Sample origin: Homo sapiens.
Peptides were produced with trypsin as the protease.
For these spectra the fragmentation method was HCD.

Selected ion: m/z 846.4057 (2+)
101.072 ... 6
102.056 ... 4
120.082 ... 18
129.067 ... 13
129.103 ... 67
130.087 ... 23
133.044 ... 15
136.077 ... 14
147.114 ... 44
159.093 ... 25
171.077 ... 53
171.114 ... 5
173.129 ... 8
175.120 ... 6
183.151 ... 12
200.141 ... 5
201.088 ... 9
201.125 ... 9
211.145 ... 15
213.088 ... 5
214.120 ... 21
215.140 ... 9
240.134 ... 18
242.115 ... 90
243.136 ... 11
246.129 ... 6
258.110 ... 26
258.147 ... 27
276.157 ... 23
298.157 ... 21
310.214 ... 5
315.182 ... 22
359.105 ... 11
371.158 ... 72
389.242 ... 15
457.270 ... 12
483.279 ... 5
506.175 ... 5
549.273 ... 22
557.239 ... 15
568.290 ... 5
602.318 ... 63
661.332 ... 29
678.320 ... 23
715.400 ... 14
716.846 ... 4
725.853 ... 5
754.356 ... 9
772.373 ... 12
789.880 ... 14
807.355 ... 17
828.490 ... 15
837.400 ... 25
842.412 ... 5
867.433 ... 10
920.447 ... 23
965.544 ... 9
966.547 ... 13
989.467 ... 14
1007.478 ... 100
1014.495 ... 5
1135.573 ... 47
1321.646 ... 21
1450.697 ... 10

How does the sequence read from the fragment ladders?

The precursor appears at m/z 846.4057 with charge 2+; its neutral mass is 1690.797 Da.

The y-ion series, read from the C-terminus, with a start of 19.018 (water plus a proton):
y1 147.114: +128.096 = K
y2 276.157: +129.043 = E
y3 389.242: +113.085 = L/I
y4 549.273: +160.031 = C(+57.02)
y5 678.320: +129.047 = E
y6 807.355: +129.035 = E
y7 920.447: +113.092 = L/I
y8 1007.478: +87.031 = S
y9 1135.573: +128.095 = K
y10 1321.646: +186.073 = W
y11 1450.697: +129.051 = E
Remaining mass between the last y ion and MH+: 241.11 = residues left unassigned

b ions, from the N-terminus, starting at a proton (1.007):
b(n) 171.077: +170.070 = residues left unassigned
b(n) 242.115: +71.038 = A
b(n) 371.158: +129.043 = E
b(n) 557.239: +186.081 = W
b(n) 772.373: +215.134 = a gap (could be K + S, in either order)
b(n) 1014.495: +242.122 = a gap (could be E + L/I, or K + N, in either order)

So far the sequence reads [170.070 Da]AEWKSLEEC[+57.0215]LEK, with masses in place of the unread parts. L is written for L/I.

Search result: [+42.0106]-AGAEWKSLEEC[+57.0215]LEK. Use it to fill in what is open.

170.070 Da is [+42.0106]-AG, whose residues add up to 170.069.
Total: 1690.787 Da calculated, 1690.797 Da from the precursor.

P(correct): 99%
Annotated peaks: y1 = 147.114, y2 = 276.157, y3 = 389.242, y4 = 549.273, y5 = 678.320, y6 = 807.355, y7 = 920.447, y8 = 1007.478, y9 = 1135.573, y9²⁺ = 568.290, y10 = 1321.646, y10²⁺ = 661.332, y11 = 1450.697, y11²⁺ = 725.853, y13²⁺ = 789.880, b2 = 171.077, b3 = 242.115, b4 = 371.158, b5 = 557.239, b7 = 772.373, b9 = 1014.495, y1-H2O = 129.103, y1-NH3 = 130.087, y2-H2O = 258.147, y8-H2O = 989.467, y11-H2O²⁺ = 716.846, b7-H2O = 754.356, b8-H2O = 867.433, a3 = 214.120, prec-H2O²⁺ = 837.400, int(GA-CO) = 101.072, int(GA) = 129.067, int(SL-CO) = 173.129, int(AE) = 201.088, int(SL) = 201.125, int(LE-CO) = 215.140, int(LE) = 243.136, int(GAE) = 258.110, int(WK) = 315.182, imm E = 102.056, imm C(cam) = 133.044, imm W = 159.093